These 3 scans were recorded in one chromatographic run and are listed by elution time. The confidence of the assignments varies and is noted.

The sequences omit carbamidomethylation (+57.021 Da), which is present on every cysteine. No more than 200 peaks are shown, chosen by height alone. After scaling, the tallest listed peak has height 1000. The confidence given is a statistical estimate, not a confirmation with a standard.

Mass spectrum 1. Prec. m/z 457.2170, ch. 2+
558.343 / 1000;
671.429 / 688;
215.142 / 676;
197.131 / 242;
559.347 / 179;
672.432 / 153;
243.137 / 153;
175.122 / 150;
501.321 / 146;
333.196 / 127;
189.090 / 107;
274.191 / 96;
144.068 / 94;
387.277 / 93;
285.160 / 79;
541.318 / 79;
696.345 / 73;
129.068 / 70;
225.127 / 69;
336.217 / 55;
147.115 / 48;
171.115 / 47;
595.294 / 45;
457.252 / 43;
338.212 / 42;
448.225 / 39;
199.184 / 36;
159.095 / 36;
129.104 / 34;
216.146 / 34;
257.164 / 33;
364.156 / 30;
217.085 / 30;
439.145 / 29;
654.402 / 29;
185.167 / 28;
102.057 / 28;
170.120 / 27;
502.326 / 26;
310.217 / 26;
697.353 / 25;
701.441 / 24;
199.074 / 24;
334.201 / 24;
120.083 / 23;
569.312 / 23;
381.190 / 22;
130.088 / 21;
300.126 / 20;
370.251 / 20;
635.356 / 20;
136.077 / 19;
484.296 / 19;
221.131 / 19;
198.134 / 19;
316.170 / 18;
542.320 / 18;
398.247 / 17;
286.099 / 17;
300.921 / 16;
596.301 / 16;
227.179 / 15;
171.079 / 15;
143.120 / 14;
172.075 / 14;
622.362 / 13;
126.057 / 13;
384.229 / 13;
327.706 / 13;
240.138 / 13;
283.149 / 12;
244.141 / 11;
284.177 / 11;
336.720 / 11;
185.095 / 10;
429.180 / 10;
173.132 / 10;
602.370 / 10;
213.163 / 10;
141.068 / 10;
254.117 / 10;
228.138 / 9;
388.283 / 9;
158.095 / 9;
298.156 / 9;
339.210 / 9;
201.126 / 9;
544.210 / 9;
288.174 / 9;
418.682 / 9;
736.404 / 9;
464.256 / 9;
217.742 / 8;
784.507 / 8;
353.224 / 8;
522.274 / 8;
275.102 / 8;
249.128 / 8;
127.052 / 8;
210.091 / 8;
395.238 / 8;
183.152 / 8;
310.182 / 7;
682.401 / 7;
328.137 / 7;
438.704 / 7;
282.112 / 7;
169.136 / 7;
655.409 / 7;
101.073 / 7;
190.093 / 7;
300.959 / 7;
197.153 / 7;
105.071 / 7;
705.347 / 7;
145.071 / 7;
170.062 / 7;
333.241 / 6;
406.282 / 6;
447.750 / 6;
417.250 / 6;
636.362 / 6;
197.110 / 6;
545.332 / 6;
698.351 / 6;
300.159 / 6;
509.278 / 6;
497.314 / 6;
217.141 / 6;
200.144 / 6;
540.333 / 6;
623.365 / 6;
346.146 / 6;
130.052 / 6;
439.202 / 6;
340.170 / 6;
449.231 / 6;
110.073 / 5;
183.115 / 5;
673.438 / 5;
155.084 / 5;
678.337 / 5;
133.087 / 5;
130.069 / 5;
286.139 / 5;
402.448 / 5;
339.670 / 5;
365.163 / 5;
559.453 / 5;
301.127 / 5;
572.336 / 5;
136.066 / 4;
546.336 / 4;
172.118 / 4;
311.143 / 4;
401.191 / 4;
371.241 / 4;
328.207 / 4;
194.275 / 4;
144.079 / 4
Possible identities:
1. DTTFDWK picked at isotope +1: 0.85
Matched intensity: 12%
Taxon: Brochothrix thermosphacta
Order taken from the database: D1-T2
Peak identities: 333.196 (y(2)), 189.090 (a(2)), 696.345 (y(5)), 147.115 (y(1)), 595.294 (y(4)), 448.225 (y(3)), 159.095 (immonium W), 129.104 (y(1)-H2O), 217.085 (b(2)), 697.353 (y(5) iso1), 199.074 (b(2)-H2O), 334.201 (y(2) iso1), 120.083 (immonium F), 130.088 (y(1)-NH3), 300.126 (b(3)-H2O), 316.170 (y(2)-NH3), 596.301 (y(4) iso1), 190.093 (a(2) iso1), 698.351 (y(5) iso2), 340.170 (y(5)-H2O^2+ iso1), 449.231 (y(3) iso1), 678.337 (y(5)-H2O), 339.670 (y(5)-H2O^2+)

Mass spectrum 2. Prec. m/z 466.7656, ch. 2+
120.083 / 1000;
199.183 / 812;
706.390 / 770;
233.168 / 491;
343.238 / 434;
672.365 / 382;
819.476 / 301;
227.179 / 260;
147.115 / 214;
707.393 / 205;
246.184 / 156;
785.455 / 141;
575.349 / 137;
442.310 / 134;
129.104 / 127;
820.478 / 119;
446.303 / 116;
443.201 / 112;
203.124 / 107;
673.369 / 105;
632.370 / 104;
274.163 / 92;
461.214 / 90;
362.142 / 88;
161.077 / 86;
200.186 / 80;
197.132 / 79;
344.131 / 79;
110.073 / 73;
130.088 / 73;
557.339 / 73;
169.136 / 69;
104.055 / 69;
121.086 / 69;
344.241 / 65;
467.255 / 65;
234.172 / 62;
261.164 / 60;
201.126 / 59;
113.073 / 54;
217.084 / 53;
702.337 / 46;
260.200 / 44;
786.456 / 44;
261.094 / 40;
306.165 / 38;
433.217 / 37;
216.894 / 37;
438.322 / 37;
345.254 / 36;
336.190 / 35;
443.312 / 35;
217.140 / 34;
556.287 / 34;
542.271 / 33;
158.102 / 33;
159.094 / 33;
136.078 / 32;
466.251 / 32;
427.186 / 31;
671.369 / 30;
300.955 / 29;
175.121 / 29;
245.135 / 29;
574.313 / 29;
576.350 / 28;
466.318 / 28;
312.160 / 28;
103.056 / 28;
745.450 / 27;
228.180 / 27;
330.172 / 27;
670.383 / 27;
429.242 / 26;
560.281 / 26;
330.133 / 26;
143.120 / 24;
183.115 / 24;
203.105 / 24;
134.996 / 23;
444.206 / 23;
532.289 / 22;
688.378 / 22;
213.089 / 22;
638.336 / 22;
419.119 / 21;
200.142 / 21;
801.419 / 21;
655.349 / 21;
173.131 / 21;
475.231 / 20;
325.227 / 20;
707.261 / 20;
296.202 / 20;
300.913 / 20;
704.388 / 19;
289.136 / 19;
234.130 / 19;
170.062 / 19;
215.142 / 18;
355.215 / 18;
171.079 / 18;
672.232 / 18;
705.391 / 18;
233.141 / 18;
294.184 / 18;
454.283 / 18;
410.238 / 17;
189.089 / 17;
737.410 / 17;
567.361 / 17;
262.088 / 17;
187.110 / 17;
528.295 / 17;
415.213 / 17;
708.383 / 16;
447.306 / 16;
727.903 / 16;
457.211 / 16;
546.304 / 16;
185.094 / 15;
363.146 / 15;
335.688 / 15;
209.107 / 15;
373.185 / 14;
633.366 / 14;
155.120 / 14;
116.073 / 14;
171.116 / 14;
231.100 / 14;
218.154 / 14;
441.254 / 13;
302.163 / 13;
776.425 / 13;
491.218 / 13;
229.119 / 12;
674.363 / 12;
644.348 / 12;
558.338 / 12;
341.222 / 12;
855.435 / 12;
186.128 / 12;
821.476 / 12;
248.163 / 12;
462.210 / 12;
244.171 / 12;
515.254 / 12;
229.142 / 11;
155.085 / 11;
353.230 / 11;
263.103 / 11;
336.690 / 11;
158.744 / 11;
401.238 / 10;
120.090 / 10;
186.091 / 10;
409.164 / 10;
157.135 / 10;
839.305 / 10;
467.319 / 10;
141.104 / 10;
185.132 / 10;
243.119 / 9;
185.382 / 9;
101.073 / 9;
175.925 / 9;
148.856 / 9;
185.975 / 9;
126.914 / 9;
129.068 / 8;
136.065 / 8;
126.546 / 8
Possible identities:
1. FLDDVPVK: 0.99
Error: +16.2 ppm
Matched intensity: 37%
Taxon: Brochothrix thermosphacta
Order taken from the database: none
Peak identities: 120.083 (immonium F), 233.168 (a(2)), 343.238 (y(3)), 672.365 (y(6)), 147.115 (y(1)), 246.184 (y(2)), 785.455 (y(7)), 442.310 (y(4)), 129.104 (y(1)-H2O), 673.369 (y(6) iso1), 130.088 (y(1)-NH3), 557.339 (y(5)), 121.086 (immonium F iso1), 344.241 (y(3) iso1), 234.172 (a(2) iso1), 261.164 (b(2)), 786.456 (y(7) iso1), 443.312 (y(4) iso1), 427.186 (DDVP internal), 312.160 (DVP internal), 330.133 (DDV internal), 655.349 (y(6)-NH3), 325.227 (y(3)-H2O), 296.202 (VPV internal), 491.218 (b(4)), 558.338 (y(5) iso1)

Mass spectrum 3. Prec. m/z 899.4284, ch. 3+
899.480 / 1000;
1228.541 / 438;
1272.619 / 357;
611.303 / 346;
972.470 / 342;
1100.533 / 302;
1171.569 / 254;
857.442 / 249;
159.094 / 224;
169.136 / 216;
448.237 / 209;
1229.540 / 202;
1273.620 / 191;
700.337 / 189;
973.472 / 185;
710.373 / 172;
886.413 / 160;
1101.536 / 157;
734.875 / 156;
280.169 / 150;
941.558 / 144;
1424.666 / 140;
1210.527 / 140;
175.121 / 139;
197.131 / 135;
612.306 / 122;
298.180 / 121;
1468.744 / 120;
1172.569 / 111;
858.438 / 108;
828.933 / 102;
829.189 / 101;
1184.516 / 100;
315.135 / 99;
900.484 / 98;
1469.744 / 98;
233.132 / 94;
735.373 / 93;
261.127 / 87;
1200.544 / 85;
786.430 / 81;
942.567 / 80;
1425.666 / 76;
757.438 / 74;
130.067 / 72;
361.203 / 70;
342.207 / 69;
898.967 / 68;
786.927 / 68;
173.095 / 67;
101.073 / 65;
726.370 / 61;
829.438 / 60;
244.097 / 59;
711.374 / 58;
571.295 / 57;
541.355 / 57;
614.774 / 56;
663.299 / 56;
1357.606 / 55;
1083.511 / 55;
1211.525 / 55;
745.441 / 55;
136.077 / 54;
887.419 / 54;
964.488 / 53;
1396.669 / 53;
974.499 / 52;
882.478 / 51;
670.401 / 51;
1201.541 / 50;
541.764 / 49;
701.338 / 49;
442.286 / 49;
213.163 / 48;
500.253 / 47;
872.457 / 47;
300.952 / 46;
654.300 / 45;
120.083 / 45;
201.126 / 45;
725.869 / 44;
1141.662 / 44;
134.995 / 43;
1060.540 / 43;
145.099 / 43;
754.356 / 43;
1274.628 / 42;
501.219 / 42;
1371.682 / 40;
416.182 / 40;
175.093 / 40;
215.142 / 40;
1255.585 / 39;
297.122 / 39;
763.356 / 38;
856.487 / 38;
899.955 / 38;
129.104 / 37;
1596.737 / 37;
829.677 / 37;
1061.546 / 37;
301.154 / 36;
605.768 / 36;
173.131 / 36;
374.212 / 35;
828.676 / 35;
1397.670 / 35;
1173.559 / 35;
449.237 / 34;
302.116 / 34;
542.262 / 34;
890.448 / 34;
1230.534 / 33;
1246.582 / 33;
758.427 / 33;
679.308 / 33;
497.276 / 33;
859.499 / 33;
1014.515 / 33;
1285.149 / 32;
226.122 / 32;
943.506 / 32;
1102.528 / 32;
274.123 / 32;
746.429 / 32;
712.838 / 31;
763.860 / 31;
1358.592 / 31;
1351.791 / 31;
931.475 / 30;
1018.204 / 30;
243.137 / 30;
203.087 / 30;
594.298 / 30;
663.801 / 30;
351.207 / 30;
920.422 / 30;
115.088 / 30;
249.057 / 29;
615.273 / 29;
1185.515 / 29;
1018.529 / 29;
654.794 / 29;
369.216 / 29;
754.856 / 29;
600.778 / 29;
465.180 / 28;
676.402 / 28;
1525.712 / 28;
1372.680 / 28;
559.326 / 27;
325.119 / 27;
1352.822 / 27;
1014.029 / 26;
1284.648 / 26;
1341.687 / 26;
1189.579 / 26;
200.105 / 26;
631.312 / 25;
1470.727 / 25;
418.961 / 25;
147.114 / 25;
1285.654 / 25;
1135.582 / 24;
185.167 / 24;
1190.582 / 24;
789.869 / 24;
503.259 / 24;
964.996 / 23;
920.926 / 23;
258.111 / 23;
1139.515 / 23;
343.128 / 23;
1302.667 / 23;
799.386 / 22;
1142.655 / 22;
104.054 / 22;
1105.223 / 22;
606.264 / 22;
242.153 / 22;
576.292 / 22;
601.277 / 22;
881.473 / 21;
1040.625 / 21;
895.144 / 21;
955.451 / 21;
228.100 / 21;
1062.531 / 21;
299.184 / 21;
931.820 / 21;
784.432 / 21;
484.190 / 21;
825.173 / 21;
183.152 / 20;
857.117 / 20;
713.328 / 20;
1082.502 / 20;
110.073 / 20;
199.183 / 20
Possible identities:
1. IRDDAEWSN(-nh3)GTPVTAQDFVYSWR: 0.70
Peak identities: 1228.541 (b(11)), 1272.619 (y(10)), 611.303 (y(4)), 972.470 (y(7)), 1100.533 (y(8)), 1171.569 (y(9)), 857.442 (y(6)), 159.094 (immonium W), 169.136 (PV-CO internal), 448.237 (y(3)), 1229.540 (b(11) iso1), 1273.620 (y(10) iso1), 700.337 (b(6)), 973.472 (y(7) iso1), 710.373 (y(5)), 886.413 (b(7)), 1101.536 (y(8) iso1), 734.875 (y(12)^2+), 280.169 (TPV-H2O internal), 1424.666 (b(13)), 1210.527 (b(11)-H2O), 175.121 (y(1)), 197.131 (PV internal), 612.306 (PVTAQD internal), 298.180 (TPV internal), 1468.744 (y(12)), 1172.569 (y(9) iso1), 858.438 (y(6) iso1), 315.135 (AQD internal), 1469.744 (y(12) iso1), 735.373 (y(12)^2+ iso1), 1200.544 (a(11)), 1425.666 (b(13) iso1), 361.203 (y(2)), 173.095 (TA internal), 101.073 (immonium Q), 726.370 (y(12)-H2O^2+ iso1), 244.097 (QD internal), 711.374 (y(5) iso1), 571.295 (b(5)), 614.774 (b(11)^2+), 663.299 (b(12)^2+), 1083.511 (y(8)-NH3), 1211.525 (b(11)-H2O iso1), 136.077 (immonium Y), 887.419 (b(7) iso1), 1396.669 (a(13)), 1201.541 (a(11) iso1), 541.764 (y(8)-H2O^2+), 701.338 (b(6) iso1), 500.253 (b(4)), 654.300 (b(12)-H2O^2+), 120.083 (immonium F), 201.126 (VT internal), 725.869 (y(12)-H2O^2+), 145.099 (TA-CO internal), 754.356 (b(14)-H2O^2+), 1274.628 (y(10) iso2), 1371.682 (y(11)), 416.182 (TAQD internal), 1255.585 (y(10)-NH3), 763.356 (b(14)^2+), 301.154 (TAQ internal), 605.768 (b(11)-H2O^2+), 173.131 (VT-CO internal), 1397.670 (a(13) iso1), 449.237 (y(3) iso1), 542.262 (y(8)-H2O^2+ iso1), 1230.534 (b(11) iso2), 497.276 (PVTAQ internal), 274.123 (WS internal), 712.838 (b(13)^2+), 763.860 (b(14)^2+ iso1), 663.801 (b(12)^2+ iso1), 920.422 (b(17)^2+), 615.273 (b(11)^2+ iso1), 369.216 (PVTA internal), 754.856 (b(14)-H2O^2+ iso1), 1525.712 (b(14)), 1372.680 (y(11) iso1), 200.105 (AQ internal), 789.869 (b(15)-H2O^2+), 920.926 (b(17)^2+ iso1), 343.128 (SN(-nh3)GT internal), 606.264 (b(11)-H2O^2+ iso1), 299.184 (TPV internal iso1)

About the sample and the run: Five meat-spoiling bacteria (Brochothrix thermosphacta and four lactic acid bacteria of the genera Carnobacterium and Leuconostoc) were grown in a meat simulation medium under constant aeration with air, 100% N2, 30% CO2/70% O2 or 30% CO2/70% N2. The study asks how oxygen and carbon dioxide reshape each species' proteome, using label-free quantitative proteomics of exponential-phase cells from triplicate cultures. Protease: trypsin. Instrument: Q Exactive HF-X, HCD.